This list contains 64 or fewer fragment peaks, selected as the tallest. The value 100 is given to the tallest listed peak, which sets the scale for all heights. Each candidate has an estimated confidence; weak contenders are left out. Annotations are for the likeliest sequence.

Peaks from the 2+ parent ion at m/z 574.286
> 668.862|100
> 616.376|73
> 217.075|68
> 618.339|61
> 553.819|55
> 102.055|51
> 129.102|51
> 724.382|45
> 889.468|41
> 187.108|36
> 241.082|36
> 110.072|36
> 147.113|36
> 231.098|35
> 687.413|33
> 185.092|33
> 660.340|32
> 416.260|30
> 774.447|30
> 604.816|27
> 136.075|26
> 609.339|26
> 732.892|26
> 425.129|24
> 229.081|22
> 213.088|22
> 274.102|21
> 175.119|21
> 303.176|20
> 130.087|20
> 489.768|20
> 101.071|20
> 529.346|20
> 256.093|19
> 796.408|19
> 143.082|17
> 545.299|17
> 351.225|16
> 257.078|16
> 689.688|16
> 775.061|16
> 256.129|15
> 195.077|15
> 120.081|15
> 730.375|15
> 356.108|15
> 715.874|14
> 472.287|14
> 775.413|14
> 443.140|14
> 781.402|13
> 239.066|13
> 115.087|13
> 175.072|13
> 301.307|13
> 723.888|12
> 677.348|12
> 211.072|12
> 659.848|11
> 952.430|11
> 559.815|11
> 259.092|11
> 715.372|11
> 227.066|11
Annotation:
imm. Q	101.07
a1	102.06
y1	175.12
a2	231.10
b2-H2O	241.08
int DSA-H2O	256.09
b2	259.09
int DSA	274.10
y2	303.18
b3-H2O	356.11
y3	416.26
b4-H2O	443.14
y4	529.35
y5	616.38
y6	687.41
y7	774.45
y8	889.47
Suggested sequence: EEDSASLLQR
Est. probability: 99%
Theoretical neutral mass: 1146.5517 Da | Protein: X-linked retinitis pigmentosa GTPase regulator (Rpgr, Q9R0X5) | Protein positions: 884-893 | Observed mass: 1146.557 Da

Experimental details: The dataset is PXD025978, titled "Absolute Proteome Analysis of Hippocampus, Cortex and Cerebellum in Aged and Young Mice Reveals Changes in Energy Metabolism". Sample from Mus musculus. Experimental condition: strain: C57BL/10J; extract: SDS lysate, MED FASP LysC and trypsin digest. The proteins had been digested by trypsin. Acquisition details: instrument Q Exactive HF, fragmentation HCD.